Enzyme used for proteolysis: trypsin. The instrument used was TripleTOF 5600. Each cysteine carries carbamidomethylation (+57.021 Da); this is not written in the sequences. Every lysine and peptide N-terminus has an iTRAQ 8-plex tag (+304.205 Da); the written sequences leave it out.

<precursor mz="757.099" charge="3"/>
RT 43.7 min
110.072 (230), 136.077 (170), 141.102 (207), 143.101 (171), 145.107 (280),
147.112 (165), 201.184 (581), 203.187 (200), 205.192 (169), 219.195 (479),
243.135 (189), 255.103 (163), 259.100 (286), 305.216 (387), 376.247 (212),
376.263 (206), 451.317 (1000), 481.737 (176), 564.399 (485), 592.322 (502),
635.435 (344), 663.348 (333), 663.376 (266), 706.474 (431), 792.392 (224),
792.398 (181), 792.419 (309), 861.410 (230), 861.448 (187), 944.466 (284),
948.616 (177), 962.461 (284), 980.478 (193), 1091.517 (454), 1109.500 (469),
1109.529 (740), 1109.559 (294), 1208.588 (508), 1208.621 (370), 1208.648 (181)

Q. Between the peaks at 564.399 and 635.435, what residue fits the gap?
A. Subtraction gives 71.036, which matches the residue mass of alanine (A) (71.037).

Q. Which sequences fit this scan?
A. ATDAESTEVILEAALK
Probability: 99%
Alternative assignments: none in contention

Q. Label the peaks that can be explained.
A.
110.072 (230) ?, 136.077 (170) ?, 141.102 (207) ?, 143.101 (171) ?, 145.107 (280) ?,
147.112 (165) ?, 201.184 (581) ?, 203.187 (200) ?, 205.192 (169) ?, 219.195 (479) ?,
243.135 (189) ?, 255.103 (163) ?, 259.100 (286) ?, 305.216 (387) ?, 376.247 (212) b(1)+,
376.263 (206) ?, 451.317 (1000) y(1)+, 481.737 (176) ?, 564.399 (485) y(2)+, 592.322 (502) b(3)+,
635.435 (344) y(3)+, 663.348 (333) ?, 663.376 (266) ?, 706.474 (431) y(4)+, 792.392 (224) ?,
792.398 (181) b(5)+, 792.419 (309) ?, 861.410 (230) b(6)-H2O+, 861.448 (187) ?, 944.466 (284) ?,
948.616 (177) ?, 962.461 (284) b(7)-H2O+, 980.478 (193) b(7)+, 1091.517 (454) b(8)-H2O+, 1109.500 (469) ?,
1109.529 (740) b(8)+, 1109.559 (294) ?, 1208.588 (508) b(9)+, 1208.621 (370) ?, 1208.648 (181) ?